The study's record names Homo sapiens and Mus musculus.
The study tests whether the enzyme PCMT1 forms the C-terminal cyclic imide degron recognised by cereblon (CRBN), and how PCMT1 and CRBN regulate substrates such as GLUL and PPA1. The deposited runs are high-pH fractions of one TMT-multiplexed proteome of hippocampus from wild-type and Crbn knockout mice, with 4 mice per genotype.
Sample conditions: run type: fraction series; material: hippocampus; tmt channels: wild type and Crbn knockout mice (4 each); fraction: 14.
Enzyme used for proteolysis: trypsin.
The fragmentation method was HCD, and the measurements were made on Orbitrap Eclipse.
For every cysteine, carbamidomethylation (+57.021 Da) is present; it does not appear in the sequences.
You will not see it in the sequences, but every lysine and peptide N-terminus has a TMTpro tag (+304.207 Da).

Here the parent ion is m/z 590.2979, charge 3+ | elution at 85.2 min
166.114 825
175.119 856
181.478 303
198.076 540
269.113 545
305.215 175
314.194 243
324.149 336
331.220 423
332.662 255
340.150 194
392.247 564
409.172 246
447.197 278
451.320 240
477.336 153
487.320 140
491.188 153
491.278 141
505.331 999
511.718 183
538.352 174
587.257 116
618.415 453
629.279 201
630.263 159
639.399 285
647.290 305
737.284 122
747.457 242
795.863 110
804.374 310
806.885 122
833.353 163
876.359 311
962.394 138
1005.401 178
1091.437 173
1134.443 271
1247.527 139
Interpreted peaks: 166.114 y2(2+) | 175.119 y1 | 305.215 cleaved tag | 314.194 y2-17 | 324.149 y4-17(2+) | 331.220 y2 | 332.662 y4(2+) | 392.247 b1 | 447.197 y7(2+) | 477.336 a2 | 487.320 b2-18 | 505.331 b2 | 511.718 y8(2+) | 618.415 b3 | 647.290 y4-17 | 747.457 b4 | 876.359 y7-17 | 1005.401 y8-17 | 1134.443 y9-17 | 1247.527 y10-17
Possible peptides:
1. SLIEEGGDW[+31.9898]DRR, 90%
Mods: dioxidation on W9 | Calculated mass: 1767.8712 Da | Error: +0.4 ppm | Explained intensity: 62% | Measured neutral mass: 1767.872 Da